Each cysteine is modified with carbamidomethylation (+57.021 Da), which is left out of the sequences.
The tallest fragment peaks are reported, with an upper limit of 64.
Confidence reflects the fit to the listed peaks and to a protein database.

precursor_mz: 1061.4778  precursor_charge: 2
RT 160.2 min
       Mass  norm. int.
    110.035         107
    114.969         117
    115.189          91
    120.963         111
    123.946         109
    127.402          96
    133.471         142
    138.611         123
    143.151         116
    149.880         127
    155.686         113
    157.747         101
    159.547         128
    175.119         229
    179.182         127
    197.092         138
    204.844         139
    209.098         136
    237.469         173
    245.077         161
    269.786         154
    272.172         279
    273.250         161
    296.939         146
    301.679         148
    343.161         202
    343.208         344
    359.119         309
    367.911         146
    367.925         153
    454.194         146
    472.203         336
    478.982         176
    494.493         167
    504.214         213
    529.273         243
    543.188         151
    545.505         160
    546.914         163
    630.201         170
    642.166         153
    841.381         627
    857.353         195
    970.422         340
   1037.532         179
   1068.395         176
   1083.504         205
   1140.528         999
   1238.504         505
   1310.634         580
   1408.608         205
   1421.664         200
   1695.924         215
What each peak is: 175.119 [y1], 245.077 [internal-DE], 272.172 [y2], 343.161 [b3], 343.208 [y3], 359.119 [internal-NDE], 454.194 [b4-H2O], 472.203 [b4], 529.273 [y5], 841.381 [y9-H3PO4], 970.422 [y10-H3PO4], 1068.395 [y10], 1083.504 [y11-H3PO4], 1140.528 [y12-H3PO4], 1238.504 [y12], 1310.634 [y14-H3PO4], 1408.608 [y14]
Hits: {"INDELEGLGLEGGS[Phospho]EGEAPR": "99%"}
Modified residues: phosphorylation on S14
Calculated mass: 2120.9263 Da
Explained intensity: 53%
Bonds covered: 9 of 19
Protein's organism: Mus musculus
Neutral mass: 2120.941 Da

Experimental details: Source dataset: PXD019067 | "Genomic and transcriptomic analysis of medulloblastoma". Source species: Mus musculus. Sample details: material: cerebellar neural progenitor cells (primary culture); extract: phosphopeptides. Proteins were cut into peptides with trypsin. For these measurements the instrument was LTQ Orbitrap Elite.